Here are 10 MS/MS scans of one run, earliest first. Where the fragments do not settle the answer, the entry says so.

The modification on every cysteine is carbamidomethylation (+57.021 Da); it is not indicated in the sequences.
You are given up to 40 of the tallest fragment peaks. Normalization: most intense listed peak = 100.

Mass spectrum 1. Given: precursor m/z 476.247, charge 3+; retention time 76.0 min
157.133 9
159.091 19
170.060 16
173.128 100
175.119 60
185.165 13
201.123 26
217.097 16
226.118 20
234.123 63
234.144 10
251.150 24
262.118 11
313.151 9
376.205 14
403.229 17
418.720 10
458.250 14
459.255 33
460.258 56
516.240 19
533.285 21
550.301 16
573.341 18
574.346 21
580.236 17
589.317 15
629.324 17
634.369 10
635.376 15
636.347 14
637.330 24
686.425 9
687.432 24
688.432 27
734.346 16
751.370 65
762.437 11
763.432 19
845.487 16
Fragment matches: -
Peptide call: no reliable match

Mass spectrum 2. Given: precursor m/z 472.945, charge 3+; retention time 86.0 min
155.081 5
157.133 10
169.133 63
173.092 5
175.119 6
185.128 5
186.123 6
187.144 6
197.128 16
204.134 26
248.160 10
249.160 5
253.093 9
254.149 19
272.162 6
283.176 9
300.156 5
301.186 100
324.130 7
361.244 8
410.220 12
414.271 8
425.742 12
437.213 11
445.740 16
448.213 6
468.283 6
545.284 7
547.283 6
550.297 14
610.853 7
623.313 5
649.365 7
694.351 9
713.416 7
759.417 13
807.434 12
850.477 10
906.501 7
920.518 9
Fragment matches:
155.081  PG internal
157.133  AL-CO internal
169.133  a(2)
185.128  AL internal
186.123  y(2)-H2O
197.128  b(2)
204.134  y(2)
253.093  HD internal
254.149  b(3)
272.162  GTL internal
283.176  y(3)-H2O
300.156  DAL internal
301.186  y(3)
324.130  HDA internal
410.220  b(8)++
414.271  y(4)
425.742  y(8)++
437.213  HDAL internal
445.740  b(9)++
468.283  b(5)
610.853  y(12)++
713.416  y(7)
850.477  y(8)
Peptide call: PVGTLVHDALLPGK [90%]
Elemental formula: C65H109N17O18 | Intensity explained: 73%

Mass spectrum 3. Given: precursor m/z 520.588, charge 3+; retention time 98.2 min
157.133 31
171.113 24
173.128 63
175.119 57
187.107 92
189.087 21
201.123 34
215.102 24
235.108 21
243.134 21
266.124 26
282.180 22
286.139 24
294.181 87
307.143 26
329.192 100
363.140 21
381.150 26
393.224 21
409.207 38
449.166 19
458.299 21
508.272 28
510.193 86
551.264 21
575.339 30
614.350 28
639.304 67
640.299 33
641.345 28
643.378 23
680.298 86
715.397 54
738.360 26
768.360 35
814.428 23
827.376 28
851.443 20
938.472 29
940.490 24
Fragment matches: -
Peptide call: none found
A peptide near this m/z would explain some peaks: HQDEIGLEMVDFK, charge 3, m/z 520.92; its peaks: b(2) 266.124, y(2) 294.181, b(3) 381.150, y(3) 409.207, b(4) 510.193, b(6) 680.298, y(6) 768.360, y(8) 938.472

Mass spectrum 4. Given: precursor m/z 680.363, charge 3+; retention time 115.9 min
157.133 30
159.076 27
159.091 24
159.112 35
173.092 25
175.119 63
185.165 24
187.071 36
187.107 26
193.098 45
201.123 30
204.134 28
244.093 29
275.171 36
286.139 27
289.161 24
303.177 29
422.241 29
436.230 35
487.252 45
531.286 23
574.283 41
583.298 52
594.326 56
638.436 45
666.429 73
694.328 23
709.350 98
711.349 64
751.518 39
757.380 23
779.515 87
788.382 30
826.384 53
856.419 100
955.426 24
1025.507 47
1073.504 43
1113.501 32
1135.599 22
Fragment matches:
275.171  y(2)
487.252  b(4)
574.283  b(5)
1135.599  b(10)
Peptide call: EKTQSLYATLQKSQSAQK [30%]; alternatively anything else [70%]
Looks chimeric with: ADVTDKGTLDGLFDATFAGK, charge 3, m/z 681.34; its peaks: b(2) 187.071, y(2) 204.134, b(3) 286.139, y(4) 422.241, y(6) 594.326, y(7) 709.350, b(8) 788.382, y(8) 856.419, b(11) 1073.504

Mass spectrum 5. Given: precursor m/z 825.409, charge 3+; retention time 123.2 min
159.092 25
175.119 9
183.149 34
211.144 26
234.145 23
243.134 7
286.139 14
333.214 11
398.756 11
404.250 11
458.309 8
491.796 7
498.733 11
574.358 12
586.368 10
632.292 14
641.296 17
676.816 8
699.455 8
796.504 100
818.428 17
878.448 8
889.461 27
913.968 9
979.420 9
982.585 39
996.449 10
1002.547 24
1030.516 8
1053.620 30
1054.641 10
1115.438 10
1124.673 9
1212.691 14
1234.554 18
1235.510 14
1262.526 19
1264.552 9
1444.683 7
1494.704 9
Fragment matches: -
Peptide call: no confident match
A peptide near this m/z would explain some peaks: QVEGHTICALGDAAAWPIQGLIR, charge 3, m/z 826.10; its peaks: y(1) 175.119, y(4) 458.309, y(5) 586.368, y(6) 699.455, y(7) 796.504, y(8) 982.585, y(9) 1053.620, b(15) 1494.704

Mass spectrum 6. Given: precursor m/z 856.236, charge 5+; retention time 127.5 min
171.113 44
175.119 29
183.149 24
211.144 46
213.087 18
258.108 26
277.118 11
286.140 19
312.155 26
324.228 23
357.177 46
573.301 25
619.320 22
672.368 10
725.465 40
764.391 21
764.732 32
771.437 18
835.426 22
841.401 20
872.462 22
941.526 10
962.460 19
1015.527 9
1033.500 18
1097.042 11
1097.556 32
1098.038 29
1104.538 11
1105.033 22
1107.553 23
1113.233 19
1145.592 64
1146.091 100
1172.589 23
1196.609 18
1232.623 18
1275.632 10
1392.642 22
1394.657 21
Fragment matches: -
Peptide call: no confident match

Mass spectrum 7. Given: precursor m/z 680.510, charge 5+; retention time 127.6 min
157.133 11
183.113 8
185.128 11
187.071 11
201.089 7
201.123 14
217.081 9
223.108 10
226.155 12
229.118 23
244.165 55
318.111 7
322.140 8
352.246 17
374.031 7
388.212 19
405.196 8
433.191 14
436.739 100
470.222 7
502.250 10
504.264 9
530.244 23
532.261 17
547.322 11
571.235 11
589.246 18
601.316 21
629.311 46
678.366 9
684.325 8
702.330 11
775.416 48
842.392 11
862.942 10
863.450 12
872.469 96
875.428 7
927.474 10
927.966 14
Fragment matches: -
Peptide call: no confident match

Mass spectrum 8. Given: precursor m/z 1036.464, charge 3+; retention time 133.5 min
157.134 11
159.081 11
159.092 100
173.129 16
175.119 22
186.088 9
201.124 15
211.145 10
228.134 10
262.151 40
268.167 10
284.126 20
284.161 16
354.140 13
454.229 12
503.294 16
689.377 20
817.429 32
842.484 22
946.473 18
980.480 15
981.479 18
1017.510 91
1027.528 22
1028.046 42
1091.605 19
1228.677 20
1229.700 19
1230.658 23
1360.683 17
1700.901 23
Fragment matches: -
Peptide call: none found

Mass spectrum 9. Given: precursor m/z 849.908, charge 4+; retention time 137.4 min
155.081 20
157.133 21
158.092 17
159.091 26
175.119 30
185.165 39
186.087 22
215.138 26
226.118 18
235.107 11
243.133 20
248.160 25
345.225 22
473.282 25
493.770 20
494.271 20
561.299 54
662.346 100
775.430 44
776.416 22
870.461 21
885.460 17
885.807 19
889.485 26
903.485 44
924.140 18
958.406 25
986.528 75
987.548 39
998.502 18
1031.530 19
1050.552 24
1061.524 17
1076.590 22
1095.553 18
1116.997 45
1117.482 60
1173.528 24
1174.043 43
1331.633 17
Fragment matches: -
Peptide call: not identified
A peptide near this m/z would explain some peaks: NASHQDTGFFTEALSERDPELFGAITSELGR, charge 4, m/z 849.66; its peaks: y(1) 175.119, b(2) 186.087, y(3) 345.225, y(5) 561.299, y(6) 662.346, y(7) 775.430, y(9) 903.485, b(9) 958.406, y(10) 1050.552

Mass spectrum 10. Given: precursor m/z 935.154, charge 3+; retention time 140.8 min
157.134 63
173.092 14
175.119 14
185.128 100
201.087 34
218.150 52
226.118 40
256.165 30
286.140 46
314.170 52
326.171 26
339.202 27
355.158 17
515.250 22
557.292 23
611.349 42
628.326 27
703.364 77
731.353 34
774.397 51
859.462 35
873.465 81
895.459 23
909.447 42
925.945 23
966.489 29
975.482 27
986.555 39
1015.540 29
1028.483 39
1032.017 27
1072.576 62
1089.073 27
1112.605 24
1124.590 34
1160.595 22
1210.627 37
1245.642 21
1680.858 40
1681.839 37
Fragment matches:
157.134  a(2)
175.119  y(1)
185.128  b(2)
256.165  b(3)
286.140  LGD internal
859.462  y(8)
1089.073  y(19)++
1124.590  y(20)++
Peptide call: IAADGGAALIVDYGDWRSLGDTVQALR [60%]; alternatively anything else [40%]

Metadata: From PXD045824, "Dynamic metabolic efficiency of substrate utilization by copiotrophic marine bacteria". Species in the dataset: Alteromonas macleodii and Ruegeria pomeroyi DSS-3. Experimental condition: strain: DSS-3; material: cells; medium: acetate. The proteins were cleaved with trypsin. The instrument was Orbitrap Fusion.